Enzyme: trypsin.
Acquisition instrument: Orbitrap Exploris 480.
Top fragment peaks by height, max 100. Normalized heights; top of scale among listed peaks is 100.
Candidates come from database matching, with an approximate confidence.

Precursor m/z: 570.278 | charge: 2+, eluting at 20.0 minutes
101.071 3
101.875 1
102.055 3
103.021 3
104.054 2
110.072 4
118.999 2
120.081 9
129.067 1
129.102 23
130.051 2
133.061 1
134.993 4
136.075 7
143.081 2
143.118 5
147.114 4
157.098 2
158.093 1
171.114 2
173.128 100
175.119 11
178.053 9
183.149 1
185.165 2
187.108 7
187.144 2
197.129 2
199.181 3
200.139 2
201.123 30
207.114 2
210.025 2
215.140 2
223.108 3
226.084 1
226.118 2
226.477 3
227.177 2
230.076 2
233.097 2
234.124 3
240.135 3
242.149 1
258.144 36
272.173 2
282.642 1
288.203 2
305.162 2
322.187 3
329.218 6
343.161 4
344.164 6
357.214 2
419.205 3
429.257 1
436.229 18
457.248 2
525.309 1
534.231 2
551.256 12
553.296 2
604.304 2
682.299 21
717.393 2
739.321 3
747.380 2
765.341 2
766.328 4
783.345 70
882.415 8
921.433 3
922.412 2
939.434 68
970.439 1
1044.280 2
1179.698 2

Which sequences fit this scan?
SLGVTMDNFR
Assignment confidence: confident

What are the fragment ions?
175.119 = y1 | 322.187 = y2 | 436.229 = y3 | 551.256 = y4 | 682.299 = y5 | 783.345 = y6 | 882.415 = y7 | 939.434 = y8 | 201.123 = b2 | 258.144 = b3 | 357.214 = b4 | 158.093 = y1-NH3 | 305.162 = y2-NH3 | 419.205 = y3-NH3 | 534.231 = y4-NH3 | 765.341 = y6-H2O | 922.412 = y8-NH3 | 240.135 = b3-H2O | 173.128 = a2 | 329.218 = a4 | 129.102 = GV-CO internal | 143.118 = LG-CO internal | 157.098 = GV internal | 171.114 = LG internal | 230.076 = DN internal | 233.097 = TM internal | 104.054 = imm M | 120.081 = imm F

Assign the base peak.
That peak, m/z 173.128, is a2: the first 2 residues (SL), charge 1+, minus CO.